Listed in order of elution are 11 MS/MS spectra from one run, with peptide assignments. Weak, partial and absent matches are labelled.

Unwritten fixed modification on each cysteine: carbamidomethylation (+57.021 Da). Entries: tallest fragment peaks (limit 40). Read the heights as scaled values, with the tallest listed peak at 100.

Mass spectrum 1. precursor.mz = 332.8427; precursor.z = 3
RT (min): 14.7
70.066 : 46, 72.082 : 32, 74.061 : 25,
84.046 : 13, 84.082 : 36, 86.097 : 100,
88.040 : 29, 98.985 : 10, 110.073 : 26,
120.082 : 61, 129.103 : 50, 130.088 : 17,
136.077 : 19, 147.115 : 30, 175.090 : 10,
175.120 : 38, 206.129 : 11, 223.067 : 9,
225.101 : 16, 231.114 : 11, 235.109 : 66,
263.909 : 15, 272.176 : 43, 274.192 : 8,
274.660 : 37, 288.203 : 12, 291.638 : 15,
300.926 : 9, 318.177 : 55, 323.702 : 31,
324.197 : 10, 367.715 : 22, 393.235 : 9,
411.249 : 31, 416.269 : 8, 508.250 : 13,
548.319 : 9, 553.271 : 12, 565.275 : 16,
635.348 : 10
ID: DFVSHHVR
Probability: 99%
Bond coverage: 6 of 7 | Precursor neutral mass: 995.506 Da
Marked peaks:
- 72.082: V immonium
- 88.040: a1
- 110.073: H immonium
- 120.082: F immonium
- 175.120: y1
- 206.129: y3 2+
- 235.109: a2
- 274.192: y2
- 274.660: y4 2+
- 318.177: y5 2+
- 367.715: y6 2+
- 411.249: y3
- 548.319: y4
- 635.348: y5

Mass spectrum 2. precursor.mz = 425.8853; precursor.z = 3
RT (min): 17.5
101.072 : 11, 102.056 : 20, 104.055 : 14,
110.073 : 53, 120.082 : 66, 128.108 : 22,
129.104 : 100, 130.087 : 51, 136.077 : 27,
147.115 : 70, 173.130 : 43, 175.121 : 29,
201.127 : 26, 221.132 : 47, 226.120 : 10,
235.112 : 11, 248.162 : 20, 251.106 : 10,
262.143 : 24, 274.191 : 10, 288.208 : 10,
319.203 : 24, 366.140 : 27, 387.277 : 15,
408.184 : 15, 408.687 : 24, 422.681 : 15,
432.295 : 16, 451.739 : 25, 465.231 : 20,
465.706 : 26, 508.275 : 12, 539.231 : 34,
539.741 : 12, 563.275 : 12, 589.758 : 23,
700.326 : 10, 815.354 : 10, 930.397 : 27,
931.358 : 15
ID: M[+15.9949]AD[-18.0106]KDGDLIATK
Probability: 15%
Lower-ranked matches: M[+15.9949]ADKD[-18.0106]GDLIATK (confidence 10%); M[+15.9949]ADKDGD[-18.0106]LIATK (confidence 10%); something else (confidence 65%)
Precursor neutral mass: 1274.634 Da
Marked peaks, taking the likeliest candidate:
- 104.055: M immonium
- 129.104: y1-H2O
- 130.087: y1-NH3
- 147.115: y1
- 248.162: y2
- 319.203: y3
- 366.140: b7 2+
- 422.681: b8 2+

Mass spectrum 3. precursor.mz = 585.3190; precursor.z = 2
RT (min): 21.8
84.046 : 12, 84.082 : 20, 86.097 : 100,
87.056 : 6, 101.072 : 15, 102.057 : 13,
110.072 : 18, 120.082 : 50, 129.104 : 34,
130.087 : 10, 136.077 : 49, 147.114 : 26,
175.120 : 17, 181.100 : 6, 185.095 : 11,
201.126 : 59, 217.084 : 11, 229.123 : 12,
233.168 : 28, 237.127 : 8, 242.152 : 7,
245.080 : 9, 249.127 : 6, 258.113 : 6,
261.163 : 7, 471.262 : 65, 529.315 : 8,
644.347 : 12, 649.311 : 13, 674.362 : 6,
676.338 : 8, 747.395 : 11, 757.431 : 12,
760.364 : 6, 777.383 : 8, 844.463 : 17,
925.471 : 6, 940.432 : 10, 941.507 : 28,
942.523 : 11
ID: DLPSLDEKPR
Probability: 99%
Bond coverage: 6 of 9 | Precursor neutral mass: 1168.623 Da
Marked peaks:
- 84.046: E-H2O immonium
- 84.082: K-NH3 immonium
- 86.097: L/I immonium
- 102.057: E immonium
- 175.120: y1
- 185.095: PS internal
- 201.126: a2
- 217.084: DE-CO internal
- 229.123: b2
- 245.080: DE internal
- 471.262: y8 2+
- 529.315: y4
- 644.347: y5
- 757.431: y6
- 844.463: y7
- 941.507: y8

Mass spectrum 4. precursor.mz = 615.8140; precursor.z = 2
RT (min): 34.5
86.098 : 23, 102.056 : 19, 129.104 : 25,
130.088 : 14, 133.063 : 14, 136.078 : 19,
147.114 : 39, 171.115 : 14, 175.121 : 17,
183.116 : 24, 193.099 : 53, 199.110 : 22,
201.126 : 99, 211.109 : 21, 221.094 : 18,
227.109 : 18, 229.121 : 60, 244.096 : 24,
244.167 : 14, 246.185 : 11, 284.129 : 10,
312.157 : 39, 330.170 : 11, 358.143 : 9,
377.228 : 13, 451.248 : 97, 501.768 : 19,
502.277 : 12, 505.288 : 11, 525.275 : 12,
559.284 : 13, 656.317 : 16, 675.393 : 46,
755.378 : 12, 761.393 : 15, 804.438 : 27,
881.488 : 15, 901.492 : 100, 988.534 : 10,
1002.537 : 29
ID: GYEPTIYYPK
Probability: 50%
Lower-ranked matches: something else (confidence 50%)
Precursor neutral mass: 1229.613 Da
Marked peaks:
- 86.098: L/I immonium
- 102.056: E immonium
- 129.104: y1-H2O
- 130.088: y1-NH3
- 136.078: Y immonium
- 147.114: y1
- 193.099: a2
- 221.094: b2
- 244.167: y2
- 881.488: y7

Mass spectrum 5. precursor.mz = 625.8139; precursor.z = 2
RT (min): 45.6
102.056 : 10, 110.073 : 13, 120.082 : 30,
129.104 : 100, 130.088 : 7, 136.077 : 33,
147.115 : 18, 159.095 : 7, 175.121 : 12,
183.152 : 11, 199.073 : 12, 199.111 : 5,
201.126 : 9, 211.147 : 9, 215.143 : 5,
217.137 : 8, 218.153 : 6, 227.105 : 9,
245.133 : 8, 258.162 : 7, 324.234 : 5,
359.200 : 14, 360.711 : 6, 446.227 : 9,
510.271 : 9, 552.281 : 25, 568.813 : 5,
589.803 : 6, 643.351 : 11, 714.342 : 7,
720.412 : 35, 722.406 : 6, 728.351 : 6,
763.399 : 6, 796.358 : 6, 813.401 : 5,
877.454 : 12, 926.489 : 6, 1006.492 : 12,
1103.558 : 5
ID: FPENGFLSPDK
Probability: 99%
Bond coverage: 7 of 10 | Precursor neutral mass: 1249.613 Da
Marked peaks:
- 102.056: E immonium
- 120.082: F immonium
- 129.104: y1-H2O
- 130.088: y1-NH3
- 147.115: y1
- 217.137: a2
- 245.133: b2
- 359.200: y3
- 446.227: y4
- 552.281: y10 2+
- 763.399: y7
- 877.454: y8
- 1006.492: y9
- 1103.558: y10

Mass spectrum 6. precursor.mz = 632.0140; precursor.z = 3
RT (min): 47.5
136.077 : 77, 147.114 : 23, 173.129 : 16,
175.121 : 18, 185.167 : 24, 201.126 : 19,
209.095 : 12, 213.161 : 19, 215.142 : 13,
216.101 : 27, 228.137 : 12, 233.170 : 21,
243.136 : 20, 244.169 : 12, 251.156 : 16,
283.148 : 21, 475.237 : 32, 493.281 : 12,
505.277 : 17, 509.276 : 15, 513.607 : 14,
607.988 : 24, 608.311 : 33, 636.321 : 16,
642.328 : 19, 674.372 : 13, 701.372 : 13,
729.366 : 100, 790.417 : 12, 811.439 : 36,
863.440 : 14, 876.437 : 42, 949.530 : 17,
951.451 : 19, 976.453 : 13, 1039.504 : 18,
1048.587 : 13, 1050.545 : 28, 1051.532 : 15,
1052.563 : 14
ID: LELHIQGFNISHTQTR
Probability: 90%
Bond coverage: 7 of 15 | Precursor neutral mass: 1893.020 Da
Marked peaks:
- 175.121: y1
- 215.142: a2
- 243.136: b2
- 493.281: b4
- 505.277: y4
- 513.607: y13 3+
- 636.321: y11-NH3 2+
- 701.372: y12 2+
- 729.366: y6
- 1052.563: b9

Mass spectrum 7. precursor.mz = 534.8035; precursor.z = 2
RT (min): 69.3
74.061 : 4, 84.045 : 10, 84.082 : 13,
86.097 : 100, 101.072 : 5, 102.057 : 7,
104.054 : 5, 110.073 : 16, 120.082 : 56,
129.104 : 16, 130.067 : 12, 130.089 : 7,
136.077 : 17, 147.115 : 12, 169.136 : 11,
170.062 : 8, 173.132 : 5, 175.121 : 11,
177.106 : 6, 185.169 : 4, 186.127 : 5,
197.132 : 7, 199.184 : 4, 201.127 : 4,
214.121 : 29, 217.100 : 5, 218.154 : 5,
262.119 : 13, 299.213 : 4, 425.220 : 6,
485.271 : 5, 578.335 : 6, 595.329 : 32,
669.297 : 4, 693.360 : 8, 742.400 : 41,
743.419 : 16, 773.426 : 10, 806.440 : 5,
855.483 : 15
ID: GGVLFGLYSR
Probability: 99%
Bond coverage: 5 of 9 | Precursor neutral mass: 1067.592 Da
Marked peaks:
- 86.097: L/I immonium
- 120.082: F immonium
- 136.077: Y immonium
- 175.121: y1
- 186.127: a3
- 214.121: b3
- 425.220: y3
- 595.329: y5
- 742.400: y6
- 855.483: y7

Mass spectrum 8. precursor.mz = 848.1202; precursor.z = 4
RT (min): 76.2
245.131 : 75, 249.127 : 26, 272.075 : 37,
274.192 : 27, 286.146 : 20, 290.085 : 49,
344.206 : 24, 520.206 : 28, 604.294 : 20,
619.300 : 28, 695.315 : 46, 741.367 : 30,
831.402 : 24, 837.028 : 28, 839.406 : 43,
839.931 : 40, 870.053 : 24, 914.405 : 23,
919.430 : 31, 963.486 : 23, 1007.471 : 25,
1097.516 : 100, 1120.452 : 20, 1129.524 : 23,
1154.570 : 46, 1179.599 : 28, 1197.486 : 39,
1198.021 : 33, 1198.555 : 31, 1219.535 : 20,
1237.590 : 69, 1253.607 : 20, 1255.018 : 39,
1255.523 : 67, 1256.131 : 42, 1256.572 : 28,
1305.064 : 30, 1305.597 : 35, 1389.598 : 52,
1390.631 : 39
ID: ECFTPFVN[+0.9840]GSFFEHDGQPYCEVHYHER
Probability: 25%
Lower-ranked matches: ECFTPFVNGSFFEHDGQ[+0.9840]PYCEVHYHER (confidence 10%); something else (confidence 65%)
Precursor neutral mass: 3388.452 Da
Marked peaks, taking the likeliest candidate:
- 272.075: b2-H2O
- 290.085: b2
- 604.294: y4
- 695.315: y10 2+
- 741.367: y5
- 837.028: y20 3+
- 870.053: y21 3+
- 1255.018: y20 2+
- 1255.523: y20 2+ iso1
- 1389.598: y10

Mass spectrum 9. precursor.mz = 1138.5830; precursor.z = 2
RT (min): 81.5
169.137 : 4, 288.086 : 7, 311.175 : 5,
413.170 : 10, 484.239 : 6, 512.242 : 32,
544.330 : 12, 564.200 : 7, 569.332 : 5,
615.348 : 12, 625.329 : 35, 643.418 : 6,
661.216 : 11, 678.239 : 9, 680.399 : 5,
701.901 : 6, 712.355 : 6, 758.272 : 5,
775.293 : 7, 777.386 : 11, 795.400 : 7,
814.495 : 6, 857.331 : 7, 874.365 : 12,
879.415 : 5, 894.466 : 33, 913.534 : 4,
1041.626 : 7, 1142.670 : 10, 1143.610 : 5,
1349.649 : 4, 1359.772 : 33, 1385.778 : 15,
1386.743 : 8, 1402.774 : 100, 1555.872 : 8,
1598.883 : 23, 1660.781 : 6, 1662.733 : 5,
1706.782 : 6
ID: DGDFENPVPYTGAVK[+43.0058]VGAIQR
Probability: 35%
Lower-ranked matches: something else (confidence 65%)
Precursor neutral mass: 2275.151 Da
Marked peaks:
- 288.086: b3
- 311.175: NPV internal
- 544.330: y5
- 564.200: b5
- 661.216: b6-NH3
- 678.239: b6
- 701.901: y13 2+
- 758.272: b7-NH3
- 775.293: b7
- 814.495: y7
- 857.331: b8-NH3
- 874.365: b8
- 1041.626: y10
- 1142.670: y11
- 1385.778: y13-NH3
- 1402.774: y13
- 1598.883: y15

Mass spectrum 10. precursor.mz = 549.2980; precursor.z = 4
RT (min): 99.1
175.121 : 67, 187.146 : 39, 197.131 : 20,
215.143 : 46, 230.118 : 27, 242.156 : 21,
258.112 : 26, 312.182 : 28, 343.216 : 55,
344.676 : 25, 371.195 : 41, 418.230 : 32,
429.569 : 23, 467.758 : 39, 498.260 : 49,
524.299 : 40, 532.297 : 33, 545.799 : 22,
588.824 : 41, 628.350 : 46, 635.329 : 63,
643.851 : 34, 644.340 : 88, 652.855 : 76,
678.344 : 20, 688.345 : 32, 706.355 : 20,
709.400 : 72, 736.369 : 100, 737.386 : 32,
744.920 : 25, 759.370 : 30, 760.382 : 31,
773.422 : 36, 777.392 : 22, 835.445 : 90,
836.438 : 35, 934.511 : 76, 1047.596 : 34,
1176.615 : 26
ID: LTEFNTAIQEIVVTHWHR
Probability: 99%
Bond coverage: 13 of 17 | Precursor neutral mass: 2193.163 Da
Marked peaks:
- 175.121: y1
- 187.146: a2
- 197.131: b2-H2O
- 215.143: b2
- 230.118: QE-CO internal
- 258.112: QE internal
- 312.182: y2
- 371.195: IQE internal
- 418.230: y6 2+
- 467.758: y7 2+
- 498.260: y3
- 524.299: y8 2+
- 588.824: y9 2+
- 635.329: y4
- 643.851: y10-H2O 2+
- 644.340: y10-NH3 2+
- 652.855: y10 2+
- 688.345: b6-H2O
- 706.355: b6
- 709.400: y11 2+
- 736.369: y5
- 744.920: y12 2+
- 759.370: b7-H2O
- 777.392: b7
- 835.445: y6
- 934.511: y7
- 1047.596: y8
- 1176.615: y9

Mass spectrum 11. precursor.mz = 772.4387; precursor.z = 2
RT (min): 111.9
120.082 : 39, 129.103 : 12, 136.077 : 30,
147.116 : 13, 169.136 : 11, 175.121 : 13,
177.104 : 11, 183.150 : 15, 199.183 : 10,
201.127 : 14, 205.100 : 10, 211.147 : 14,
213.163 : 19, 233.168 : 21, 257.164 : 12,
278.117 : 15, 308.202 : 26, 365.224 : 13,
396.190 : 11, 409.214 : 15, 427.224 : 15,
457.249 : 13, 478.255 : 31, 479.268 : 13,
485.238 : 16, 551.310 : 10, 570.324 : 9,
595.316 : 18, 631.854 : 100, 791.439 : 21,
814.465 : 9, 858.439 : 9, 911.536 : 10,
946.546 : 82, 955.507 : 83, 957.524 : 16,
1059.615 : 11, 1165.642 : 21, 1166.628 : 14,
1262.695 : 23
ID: GGGLAEIPGLSINFAK
Probability: 85%
Lower-ranked matches: something else (confidence 15%)
Bond coverage: 5 of 15 | Precursor neutral mass: 1542.863 Da
Marked peaks:
- 120.082: F immonium
- 129.103: y1-H2O
- 147.116: y1
- 201.127: y2-NH3
- 365.224: y3
- 457.249: a6
- 479.268: y4
- 485.238: b6
- 946.546: y9
- 1059.615: y10

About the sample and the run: Organism(s): Homo sapiens. The sample: strain: HK-2; material: cells. The protein sample was treated with trypsin for digestion. Peptides were fragmented with HCD and the spectra were recorded on Q Exactive.